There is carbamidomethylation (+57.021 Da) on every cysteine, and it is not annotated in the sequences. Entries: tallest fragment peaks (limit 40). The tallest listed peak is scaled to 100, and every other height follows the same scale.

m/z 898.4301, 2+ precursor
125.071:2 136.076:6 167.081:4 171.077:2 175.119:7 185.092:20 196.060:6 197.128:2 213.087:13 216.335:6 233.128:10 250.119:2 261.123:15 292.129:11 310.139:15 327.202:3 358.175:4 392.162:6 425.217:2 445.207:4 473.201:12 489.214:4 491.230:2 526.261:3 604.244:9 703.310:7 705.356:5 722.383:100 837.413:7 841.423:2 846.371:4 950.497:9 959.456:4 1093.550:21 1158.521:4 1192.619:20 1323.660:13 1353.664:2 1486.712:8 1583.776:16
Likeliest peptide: DPPYMVE(+14.02)LDPVTSYR (highly likely, 90%)
Mods: methylation on E7; Chemical formula: C81H122N18O26S; Monoisotopic mass: 1794.8498 Da; Measured neutral mass: 1794.846 Da
Interpreted peaks: 175.119 y1 | 425.217 y3 | 526.261 y4 | 722.383 y6 | 837.413 y7 | 950.497 y8 | 1093.550 y9 | 1192.619 y10 | 1323.660 y11 | 1486.712 y12 | 1583.776 y13 | 213.087 b2 | 310.139 b3 | 473.201 b4 | 604.244 b5 | 703.310 b6 | 846.371 b7 | 959.456 b8 | 705.356 y6-NH3 | 292.129 b3-H2O | 185.092 a2 | 445.207 a4 | 197.128 int PV | 233.128 int PY-CO | 261.123 int PY | 358.175 int PPY | 392.162 int PYM | 489.214 int PPYM | 491.230 int PYMV | 136.076 immonium Y

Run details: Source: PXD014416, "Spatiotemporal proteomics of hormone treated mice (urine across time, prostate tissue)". The sample comes from Mus musculus. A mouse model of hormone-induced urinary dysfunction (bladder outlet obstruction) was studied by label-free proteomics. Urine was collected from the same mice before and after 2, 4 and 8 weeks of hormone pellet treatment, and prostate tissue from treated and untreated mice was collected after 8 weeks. Conditions of this sample: material: prostate; treatment: untreated; time: 8 weeks. The digestion used trypsin. Instrument: Q Exactive; fragmentation: HCD.